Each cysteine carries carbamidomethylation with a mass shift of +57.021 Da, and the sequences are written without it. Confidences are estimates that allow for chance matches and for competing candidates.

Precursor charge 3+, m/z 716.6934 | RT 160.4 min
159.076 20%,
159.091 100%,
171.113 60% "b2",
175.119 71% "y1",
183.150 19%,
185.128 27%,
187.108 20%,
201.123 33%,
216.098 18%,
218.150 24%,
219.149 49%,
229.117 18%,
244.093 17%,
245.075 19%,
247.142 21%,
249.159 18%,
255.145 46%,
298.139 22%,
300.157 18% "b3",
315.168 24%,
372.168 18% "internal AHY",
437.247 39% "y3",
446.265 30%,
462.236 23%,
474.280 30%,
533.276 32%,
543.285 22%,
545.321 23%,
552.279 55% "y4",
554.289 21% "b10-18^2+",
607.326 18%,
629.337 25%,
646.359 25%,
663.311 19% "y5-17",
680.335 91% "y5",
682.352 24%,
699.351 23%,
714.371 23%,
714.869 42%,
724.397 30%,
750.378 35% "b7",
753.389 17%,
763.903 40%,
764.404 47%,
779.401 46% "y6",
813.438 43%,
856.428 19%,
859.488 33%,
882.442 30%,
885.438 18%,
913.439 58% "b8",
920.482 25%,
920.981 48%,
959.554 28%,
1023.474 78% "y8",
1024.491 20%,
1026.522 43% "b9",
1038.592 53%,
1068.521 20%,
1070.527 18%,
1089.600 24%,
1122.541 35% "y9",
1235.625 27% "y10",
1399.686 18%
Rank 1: GIEELAHYIVDEVQDVYR (0.99)
Modifications: none
Elemental formula: C96H146N24O32
Mass error: +2.3 ppm
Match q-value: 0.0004
Species: Cupriavidus metallidurans
Precursor neutral mass: 2147.058 Da
Stretches of unproven order: G1-I2, E4-H7, D11-E12, V16-Y17

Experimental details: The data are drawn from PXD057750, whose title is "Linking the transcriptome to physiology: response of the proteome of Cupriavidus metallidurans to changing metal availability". The sample under study is from Cupriavidus metallidurans CH34. Recorded for this sample: medium: Tris-buffered mineral salt medium with sodium gluconate. Protease for the digest: trypsin. Data were collected with HCD fragmentation on Orbitrap Exploris 480.